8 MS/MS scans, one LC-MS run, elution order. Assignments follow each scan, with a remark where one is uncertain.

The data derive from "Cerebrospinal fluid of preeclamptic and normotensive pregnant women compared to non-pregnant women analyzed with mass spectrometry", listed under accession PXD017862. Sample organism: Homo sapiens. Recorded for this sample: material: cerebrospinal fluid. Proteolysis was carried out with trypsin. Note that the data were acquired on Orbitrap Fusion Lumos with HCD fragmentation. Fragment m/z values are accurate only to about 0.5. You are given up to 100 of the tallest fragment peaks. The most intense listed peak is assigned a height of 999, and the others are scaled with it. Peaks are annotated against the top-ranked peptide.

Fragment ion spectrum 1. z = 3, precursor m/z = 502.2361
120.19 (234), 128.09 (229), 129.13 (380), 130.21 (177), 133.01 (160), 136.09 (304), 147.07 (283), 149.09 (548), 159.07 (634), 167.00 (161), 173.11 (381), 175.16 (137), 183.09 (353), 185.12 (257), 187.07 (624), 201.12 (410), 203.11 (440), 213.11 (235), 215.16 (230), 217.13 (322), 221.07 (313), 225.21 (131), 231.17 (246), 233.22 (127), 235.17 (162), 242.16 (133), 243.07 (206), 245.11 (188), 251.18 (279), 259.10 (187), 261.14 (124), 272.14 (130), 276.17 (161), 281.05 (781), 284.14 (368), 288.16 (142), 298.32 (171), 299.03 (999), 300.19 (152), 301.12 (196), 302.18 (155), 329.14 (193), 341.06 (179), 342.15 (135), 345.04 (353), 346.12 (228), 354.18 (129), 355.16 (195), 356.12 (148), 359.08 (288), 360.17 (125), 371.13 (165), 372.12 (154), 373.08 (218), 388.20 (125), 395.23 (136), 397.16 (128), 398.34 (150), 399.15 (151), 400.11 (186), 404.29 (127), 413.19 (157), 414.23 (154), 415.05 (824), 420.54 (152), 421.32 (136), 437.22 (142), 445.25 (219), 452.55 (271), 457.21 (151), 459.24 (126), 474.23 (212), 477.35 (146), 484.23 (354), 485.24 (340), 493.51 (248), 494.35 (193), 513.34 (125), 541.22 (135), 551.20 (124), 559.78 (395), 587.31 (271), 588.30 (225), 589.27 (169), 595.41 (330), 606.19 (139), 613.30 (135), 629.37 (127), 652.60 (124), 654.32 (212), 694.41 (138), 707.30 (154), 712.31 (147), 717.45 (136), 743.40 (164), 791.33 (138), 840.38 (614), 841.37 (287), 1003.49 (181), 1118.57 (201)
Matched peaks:
281.05	y7+++
840.38	y7
201.12	b2
559.78	y9++
173.11	a2
129.13	y1-H2O
284.14	y2
484.23	b5-H2O
183.09	b2-H2O
595.41	y10++
136.09	immonium Y
841.37	y7 isotope
147.07	y1
654.32	y5
1118.57	y9
1003.49	y8
413.19	y3
288.16	a3
395.23	y3-H2O
541.22	y4
Best candidate: VTDAN(+0.98)YGELQEHK
Probability correct: 0.95
Order not shown by the fragments: V1-T2, G7-E8

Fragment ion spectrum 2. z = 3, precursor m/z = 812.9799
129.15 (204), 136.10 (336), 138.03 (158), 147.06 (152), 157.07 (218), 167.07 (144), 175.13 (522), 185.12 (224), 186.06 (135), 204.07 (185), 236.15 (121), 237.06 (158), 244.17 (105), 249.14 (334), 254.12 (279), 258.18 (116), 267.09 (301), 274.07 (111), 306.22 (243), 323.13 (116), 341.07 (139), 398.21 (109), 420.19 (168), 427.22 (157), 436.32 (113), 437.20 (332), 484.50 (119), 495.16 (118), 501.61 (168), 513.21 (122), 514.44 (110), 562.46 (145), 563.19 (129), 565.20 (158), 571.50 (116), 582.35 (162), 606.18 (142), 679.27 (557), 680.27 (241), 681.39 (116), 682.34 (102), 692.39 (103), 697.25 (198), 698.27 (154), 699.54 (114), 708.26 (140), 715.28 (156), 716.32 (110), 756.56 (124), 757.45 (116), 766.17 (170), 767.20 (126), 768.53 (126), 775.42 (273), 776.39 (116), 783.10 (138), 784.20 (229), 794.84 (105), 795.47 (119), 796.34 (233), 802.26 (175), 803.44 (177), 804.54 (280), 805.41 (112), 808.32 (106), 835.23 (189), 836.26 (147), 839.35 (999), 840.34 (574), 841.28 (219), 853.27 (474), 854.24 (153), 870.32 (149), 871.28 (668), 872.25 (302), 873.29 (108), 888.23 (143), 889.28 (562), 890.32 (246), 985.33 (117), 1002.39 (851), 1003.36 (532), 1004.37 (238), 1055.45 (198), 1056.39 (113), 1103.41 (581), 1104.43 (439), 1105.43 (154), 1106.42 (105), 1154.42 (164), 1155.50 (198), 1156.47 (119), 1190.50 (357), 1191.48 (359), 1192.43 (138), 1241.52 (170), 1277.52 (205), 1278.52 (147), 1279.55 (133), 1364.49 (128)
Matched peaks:
839.35	y6
1002.39	y7
1103.41	y8
840.34	y6 isotope
889.28	b8
679.27	y5
1003.36	y7 isotope
175.13	y1
1104.43	y8 isotope
1190.50	y9
136.10	immonium Y
249.14	b2-H2O
437.20	y3
267.09	b2
890.32	b8 isotope
306.22	y2
680.27	y5 isotope
157.07	y1-H2O
1277.52	y10
697.25	b6-H2O
802.26	b7
420.19	y3-NH3 or y6++
1154.42	y20++
565.20	y4
715.28	b6
1278.52	y10 isotope
1364.49	y11
513.21	b4
495.16	b4-H2O
985.33	y7-NH3
398.21	b3
Best candidate: Q(+0.98)HMDSDSSPSSSSTYC(+57.02)NQMMR
Probability correct: 0.98
Order not shown by the fragments: S5-D6, P9-S10

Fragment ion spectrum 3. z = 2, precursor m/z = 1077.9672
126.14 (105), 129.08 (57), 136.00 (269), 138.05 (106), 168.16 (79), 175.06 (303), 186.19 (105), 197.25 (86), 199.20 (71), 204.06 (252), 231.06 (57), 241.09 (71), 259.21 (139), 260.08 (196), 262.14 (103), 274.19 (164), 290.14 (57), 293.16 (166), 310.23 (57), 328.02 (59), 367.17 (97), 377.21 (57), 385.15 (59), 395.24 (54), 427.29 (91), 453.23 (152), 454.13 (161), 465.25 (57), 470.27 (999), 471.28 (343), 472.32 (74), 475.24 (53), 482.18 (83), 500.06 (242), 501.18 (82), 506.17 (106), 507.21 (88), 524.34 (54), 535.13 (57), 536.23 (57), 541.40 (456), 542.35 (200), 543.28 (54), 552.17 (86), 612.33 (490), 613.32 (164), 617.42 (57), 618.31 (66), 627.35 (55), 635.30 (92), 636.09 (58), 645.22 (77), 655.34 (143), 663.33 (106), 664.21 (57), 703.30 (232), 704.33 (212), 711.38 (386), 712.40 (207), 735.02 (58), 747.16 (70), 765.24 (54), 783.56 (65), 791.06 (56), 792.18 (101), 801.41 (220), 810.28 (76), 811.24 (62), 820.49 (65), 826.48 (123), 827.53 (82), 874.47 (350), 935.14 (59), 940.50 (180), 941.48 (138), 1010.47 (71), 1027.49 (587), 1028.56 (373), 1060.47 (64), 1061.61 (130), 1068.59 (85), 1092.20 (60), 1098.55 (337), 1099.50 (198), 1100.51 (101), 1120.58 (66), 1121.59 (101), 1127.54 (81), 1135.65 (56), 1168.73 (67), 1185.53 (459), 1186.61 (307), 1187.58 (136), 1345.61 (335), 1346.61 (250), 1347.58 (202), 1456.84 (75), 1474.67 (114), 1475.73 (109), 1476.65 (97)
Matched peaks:
470.27	y4
1027.49	y10
612.33	y6
1185.53	y12
541.40	y5
711.38	y7
1028.56	y10 isotope
471.28	y4 isotope
1098.55	y11
1345.61	y13
1186.61	y12 isotope
175.06	y1
136.00	immonium Y
1346.61	y13 isotope
500.06	b5-H2O
712.40	y7 isotope
542.35	y5 isotope
1099.50	y11 isotope
940.50	y9
613.32	y6 isotope
274.19	y2
453.23	y4-NH3
941.48	y9 isotope
826.48	y8
1474.67	y14
1475.73	y14 isotope
792.18	b7-H2O
827.53	y8 isotope
810.28	b7
1010.47	y10-NH3
241.09	b2-H2O
385.15	b4-H2O
328.02	b3-H2O
231.06	a2
524.34	y5-NH3
Best candidate: EQ(+0.98)SGDYEC(+57.02)SASNDVAAPVVR
Probability correct: 0.90
Order not shown by the fragments: E1-Y6, P17-V18

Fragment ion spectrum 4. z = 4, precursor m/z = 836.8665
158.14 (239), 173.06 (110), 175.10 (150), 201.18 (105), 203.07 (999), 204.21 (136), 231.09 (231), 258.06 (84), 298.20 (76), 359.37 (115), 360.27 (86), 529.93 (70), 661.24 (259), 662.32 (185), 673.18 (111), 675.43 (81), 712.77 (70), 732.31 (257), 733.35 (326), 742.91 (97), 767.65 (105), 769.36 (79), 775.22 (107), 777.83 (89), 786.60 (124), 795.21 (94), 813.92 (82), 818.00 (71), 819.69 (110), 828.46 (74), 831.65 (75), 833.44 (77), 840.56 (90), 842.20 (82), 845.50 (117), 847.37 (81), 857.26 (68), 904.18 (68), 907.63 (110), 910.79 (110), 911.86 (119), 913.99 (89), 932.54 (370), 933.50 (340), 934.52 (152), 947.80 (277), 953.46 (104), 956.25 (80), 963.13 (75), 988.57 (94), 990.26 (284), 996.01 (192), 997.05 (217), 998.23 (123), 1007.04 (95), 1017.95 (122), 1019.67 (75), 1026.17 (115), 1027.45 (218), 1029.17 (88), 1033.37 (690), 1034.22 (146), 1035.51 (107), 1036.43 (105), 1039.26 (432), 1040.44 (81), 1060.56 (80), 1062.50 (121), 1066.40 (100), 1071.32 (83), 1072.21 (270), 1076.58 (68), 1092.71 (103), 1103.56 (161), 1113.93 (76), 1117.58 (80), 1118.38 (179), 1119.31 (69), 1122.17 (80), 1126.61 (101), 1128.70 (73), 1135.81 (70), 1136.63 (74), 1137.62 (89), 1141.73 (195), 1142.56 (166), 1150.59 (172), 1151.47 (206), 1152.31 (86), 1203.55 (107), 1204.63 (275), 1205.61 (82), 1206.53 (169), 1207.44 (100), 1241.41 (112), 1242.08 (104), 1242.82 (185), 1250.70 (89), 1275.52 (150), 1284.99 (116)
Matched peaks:
203.07	a2
1039.26	y26+++
933.50	y8
733.35	y6
1204.63	y11
158.14	y1-NH3
231.09	b2
662.32	y5
1206.53	b20++
1103.56	y10
934.52	y8 isotope
1275.52	y12
175.10	y1
1035.51	b16++
1029.17	y18++
1205.61	y11 isotope
1136.63	y20++
828.46	y7-H2O
857.26	y22+++
Best candidate: MVQEQC(+57.02)C(+57.02)HSQLEELHC(+57.02)ATGISLANEQ(+0.98)DR
Probability correct: 0.15
Alternative assignments: MVQ(+0.98)EQC(+57.02)C(+57.02)HSQLEELHC(+57.02)ATGISLANEQDR, probability 0.15; MVQEQC(+57.02)C(+57.02)HSQ(+0.98)LEELHC(+57.02)ATGISLANEQDR, probability 0.15; MVQEQ(+0.98)C(+57.02)C(+57.02)HSQLEELHC(+57.02)ATGISLANEQDR, probability 0.15; other, probability 0.40
The fragments leave the site open.

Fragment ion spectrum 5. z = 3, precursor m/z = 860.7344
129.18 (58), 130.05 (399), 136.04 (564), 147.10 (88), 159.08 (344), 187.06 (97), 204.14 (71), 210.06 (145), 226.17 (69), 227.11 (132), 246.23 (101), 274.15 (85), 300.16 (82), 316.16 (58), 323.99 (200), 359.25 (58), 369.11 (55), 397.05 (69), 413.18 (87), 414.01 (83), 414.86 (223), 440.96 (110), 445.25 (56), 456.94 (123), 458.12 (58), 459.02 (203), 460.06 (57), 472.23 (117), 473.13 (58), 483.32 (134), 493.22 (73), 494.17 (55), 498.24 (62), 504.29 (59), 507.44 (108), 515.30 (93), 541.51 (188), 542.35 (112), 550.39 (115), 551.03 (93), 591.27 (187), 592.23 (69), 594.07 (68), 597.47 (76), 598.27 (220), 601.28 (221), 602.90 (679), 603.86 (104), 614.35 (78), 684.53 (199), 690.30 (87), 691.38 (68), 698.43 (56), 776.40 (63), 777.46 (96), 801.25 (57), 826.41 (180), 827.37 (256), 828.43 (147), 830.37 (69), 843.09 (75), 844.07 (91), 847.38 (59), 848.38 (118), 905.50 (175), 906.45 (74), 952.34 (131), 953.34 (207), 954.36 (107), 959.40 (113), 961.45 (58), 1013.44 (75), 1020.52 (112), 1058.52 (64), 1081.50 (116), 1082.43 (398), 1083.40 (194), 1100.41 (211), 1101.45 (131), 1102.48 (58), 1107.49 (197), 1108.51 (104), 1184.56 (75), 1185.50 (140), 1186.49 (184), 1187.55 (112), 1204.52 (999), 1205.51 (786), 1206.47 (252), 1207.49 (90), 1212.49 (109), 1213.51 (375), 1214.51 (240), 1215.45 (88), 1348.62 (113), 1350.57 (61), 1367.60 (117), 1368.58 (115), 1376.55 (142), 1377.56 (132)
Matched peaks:
1204.52	y11
1205.51	y11 isotope
602.90	y11++
136.04	immonium Y
130.05	y1-NH3
1082.43	b9-H2O
1213.51	b10
159.08	immonium W
827.37	b7
1214.51	b10 isotope
601.28	b5
1100.41	b9
684.53	y12++
1107.49	y10
591.27	y5
1186.49	y11-H2O
905.50	y8
828.43	b7 isotope
1376.55	b11
1185.50	a10
1377.56	b11 isotope
1101.45	b9 isotope
472.23	b4
1367.60	y12
1368.58	y12 isotope
1187.55	y11-H2O isotope
1020.52	y9
507.44	b8++
1108.51	y10 isotope
246.23	y2
147.10	y1
690.30	y6
1013.44	b8
906.45	y8 isotope
592.23	y5 isotope
1350.57	y12-NH3
504.29	y4
698.43	b6
Best candidate: ERADEPQ(+0.98)WSLYPSDSQVSEEVK
Probability correct: 0.85
Alternative assignments: other, probability 0.15
Order not shown by the fragments: E1-D4, S15-Q16

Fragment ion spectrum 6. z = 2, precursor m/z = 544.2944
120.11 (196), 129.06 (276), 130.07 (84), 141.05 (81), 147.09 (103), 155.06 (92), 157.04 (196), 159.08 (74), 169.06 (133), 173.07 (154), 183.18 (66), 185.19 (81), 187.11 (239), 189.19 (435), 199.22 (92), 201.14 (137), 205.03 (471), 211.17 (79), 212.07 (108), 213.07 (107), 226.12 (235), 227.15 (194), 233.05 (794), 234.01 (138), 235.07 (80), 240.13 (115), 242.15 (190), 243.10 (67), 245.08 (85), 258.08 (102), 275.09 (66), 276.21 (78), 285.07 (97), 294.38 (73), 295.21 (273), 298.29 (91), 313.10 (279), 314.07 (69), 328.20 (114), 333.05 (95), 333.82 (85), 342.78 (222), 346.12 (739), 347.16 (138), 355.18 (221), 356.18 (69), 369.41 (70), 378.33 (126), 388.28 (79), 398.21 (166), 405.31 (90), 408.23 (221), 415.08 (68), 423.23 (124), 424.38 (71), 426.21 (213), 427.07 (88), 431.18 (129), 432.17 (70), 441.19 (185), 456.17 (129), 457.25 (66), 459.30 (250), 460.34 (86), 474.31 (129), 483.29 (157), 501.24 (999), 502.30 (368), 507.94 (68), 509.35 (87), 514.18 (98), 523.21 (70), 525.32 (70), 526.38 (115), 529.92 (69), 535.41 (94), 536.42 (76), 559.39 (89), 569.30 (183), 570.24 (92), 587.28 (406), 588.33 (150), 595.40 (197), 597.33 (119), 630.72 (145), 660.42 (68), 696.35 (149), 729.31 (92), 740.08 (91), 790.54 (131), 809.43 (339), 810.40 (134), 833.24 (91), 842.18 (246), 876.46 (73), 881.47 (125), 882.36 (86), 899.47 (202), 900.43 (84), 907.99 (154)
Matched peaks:
501.24	y6
233.05	b2
346.12	b3
205.03	a2
189.19	y2
587.28	b5
502.30	y6 isotope
459.30	b4
899.47	b9
441.19	b4-H2O
569.30	b5-H2O
588.33	b5 isotope
881.47	b9-H2O
328.20	b3-H2O
258.08	y3-H2O
333.05	y4
535.41	precursor-H2O++
882.36	b9-H2O isotope
460.34	b4 isotope
900.43	b9 isotope
276.21	y3
Best candidate: TMLLQPAGSLG
Probability correct: 0.99
Order not shown by the fragments: T1-M2, P6-A7, L10-G11

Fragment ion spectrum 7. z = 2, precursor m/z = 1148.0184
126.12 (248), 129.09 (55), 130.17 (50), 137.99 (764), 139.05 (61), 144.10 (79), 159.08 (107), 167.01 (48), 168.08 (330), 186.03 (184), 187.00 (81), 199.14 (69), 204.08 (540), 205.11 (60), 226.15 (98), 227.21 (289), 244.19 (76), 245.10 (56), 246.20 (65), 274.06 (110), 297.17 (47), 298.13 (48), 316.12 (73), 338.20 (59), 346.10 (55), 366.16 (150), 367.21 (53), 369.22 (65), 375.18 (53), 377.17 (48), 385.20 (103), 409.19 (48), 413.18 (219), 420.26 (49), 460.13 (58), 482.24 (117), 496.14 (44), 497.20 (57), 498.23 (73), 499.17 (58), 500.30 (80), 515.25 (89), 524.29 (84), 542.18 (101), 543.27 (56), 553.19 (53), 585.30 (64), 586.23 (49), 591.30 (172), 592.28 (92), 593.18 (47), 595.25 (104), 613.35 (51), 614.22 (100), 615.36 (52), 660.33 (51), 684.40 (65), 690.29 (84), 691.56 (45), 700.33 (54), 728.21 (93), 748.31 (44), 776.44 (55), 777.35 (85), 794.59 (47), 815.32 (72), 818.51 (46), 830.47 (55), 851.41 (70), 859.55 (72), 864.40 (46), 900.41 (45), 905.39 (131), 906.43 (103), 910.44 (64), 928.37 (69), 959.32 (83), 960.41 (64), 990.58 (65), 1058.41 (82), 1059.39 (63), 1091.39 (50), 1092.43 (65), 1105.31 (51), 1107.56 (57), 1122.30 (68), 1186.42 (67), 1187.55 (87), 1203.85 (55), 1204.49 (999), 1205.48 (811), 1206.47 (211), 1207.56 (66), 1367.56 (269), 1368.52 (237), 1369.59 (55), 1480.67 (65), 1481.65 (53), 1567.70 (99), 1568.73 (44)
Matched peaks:
1204.49	y11
1205.48	y11 isotope
1367.56	y12
1368.52	y12 isotope
413.18	b4
591.30	y5
905.39	y8
385.20	a4
542.18	b5
1567.70	y14
728.21	b6
1187.55	y11-NH3
524.29	b5-H2O
690.29	y6
187.00	b2
316.12	b3
815.32	b7
928.37	b8
1186.42	y11-H2O
246.20	y2
684.40	y12++
990.58	y17++
1480.67	y13
910.44	b8-H2O
1107.56	y10
129.09	y1-H2O
700.33	a6
1481.65	y13 isotope
375.18	y3
1091.39	b9
298.13	b3-H2O
818.51	y7
900.41	a8
1568.73	y14 isotope
Best candidate: ADEPQ(+0.98)WSLYPSDSQVSEEVK
Probability correct: 0.99
Order not shown by the fragments: A1-D2, S11-D12, S16-E17, V19-K20

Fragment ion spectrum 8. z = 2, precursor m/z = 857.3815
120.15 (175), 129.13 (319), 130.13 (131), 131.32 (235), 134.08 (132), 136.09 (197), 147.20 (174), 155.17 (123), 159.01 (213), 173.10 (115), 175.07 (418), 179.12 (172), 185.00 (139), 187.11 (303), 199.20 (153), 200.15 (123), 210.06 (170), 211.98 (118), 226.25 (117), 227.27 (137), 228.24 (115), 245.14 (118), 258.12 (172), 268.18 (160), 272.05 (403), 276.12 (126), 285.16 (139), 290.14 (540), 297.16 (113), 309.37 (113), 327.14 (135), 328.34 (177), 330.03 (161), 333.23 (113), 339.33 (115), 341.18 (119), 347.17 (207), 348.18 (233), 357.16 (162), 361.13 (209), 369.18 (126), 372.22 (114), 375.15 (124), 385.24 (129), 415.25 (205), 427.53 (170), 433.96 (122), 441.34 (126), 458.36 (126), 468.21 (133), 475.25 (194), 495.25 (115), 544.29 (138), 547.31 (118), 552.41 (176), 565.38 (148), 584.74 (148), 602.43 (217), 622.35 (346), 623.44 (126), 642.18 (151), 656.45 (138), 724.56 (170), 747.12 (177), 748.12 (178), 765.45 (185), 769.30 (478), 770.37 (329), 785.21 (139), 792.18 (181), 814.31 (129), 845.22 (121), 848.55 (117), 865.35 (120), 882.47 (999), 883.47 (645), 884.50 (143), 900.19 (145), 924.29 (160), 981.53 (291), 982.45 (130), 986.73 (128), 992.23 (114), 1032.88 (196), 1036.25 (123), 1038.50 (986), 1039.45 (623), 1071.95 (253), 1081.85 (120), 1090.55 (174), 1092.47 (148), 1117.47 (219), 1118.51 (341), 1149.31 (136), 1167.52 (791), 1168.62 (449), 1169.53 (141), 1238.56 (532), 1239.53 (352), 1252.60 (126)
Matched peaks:
882.47	y7
1038.50	y9
1167.52	y10
883.47	y7 isotope
1039.45	y9 isotope
290.14	y2
1238.56	y11
769.30	y6
1168.62	y10 isotope
175.07	y1
622.35	y5
187.11	b2
981.53	y8
159.01	a2
347.17	y3 or b3
475.25	y4
120.15	immonium F
1092.47	b10
982.45	y8 isotope
814.31	b8-H2O
623.44	y5 isotope
547.31	b5
848.55	precursor-H2O++
Best candidate: GEC(+57.02)Q(+0.98)AEGVLFFQGDR
Probability correct: 0.90
Order not shown by the fragments: G1-E2, C3-Q4, Q12-G13